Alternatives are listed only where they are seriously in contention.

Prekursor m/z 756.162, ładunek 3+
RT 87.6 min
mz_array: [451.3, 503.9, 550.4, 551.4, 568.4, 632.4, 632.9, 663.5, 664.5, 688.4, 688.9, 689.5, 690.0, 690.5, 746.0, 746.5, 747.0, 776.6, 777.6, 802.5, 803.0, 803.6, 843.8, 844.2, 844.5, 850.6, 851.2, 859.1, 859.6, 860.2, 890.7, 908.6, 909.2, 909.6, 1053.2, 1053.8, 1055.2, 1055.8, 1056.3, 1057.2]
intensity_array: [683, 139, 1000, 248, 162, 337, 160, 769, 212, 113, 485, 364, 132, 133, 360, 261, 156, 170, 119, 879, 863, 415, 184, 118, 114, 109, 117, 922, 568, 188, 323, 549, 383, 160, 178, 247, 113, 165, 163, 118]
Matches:
  (tmtpro)-K(tmtpro)VVAEQLNLLVK(tmtpro) (99%)
Mods: a TMTpro tag on the N-terminus, a TMTpro tag on K1 and a TMTpro tag on K12; Elemental formula: C86[13C]21H187N19[15N]6O26; Theoretical neutral mass: 2265.4606 Da; From protein: Mannose-6-phosphate isomerase (MPI, G7MYC5); Protein's organism: Macaca mulatta; Residues whose order the peaks leave open: K1-A4
Ions assigned: y1 +K(tmtpro) 451.3, y2 +V 550.4, y3 +L 663.5, y4 +L 776.6, y5 +N 890.7, b4 2+ 503.9, b5 2+ +E 568.4, b6 2+ +Q 632.4, b7 2+ +L 688.9, b8 2+ +N 746.0, b9 2+ +L 802.5, b10 2+ +L 859.1, b11 2+ +V 908.6, y2 isotope 551.4, y3 isotope 664.5

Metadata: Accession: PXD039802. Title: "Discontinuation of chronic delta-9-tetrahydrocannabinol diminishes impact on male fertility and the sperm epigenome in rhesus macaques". This sample is of Macaca mulatta origin. Recorded for this sample: run type: fraction series; material: seminal fluid; mixed conditions: pre-THC, moderate THC, heavy THC and post-discontinuation samples plus pooled reference. Digestion was done with trypsin. Run on Orbitrap Fusion. Fragments were measured at unit resolution, so match them within 0.5 m/z.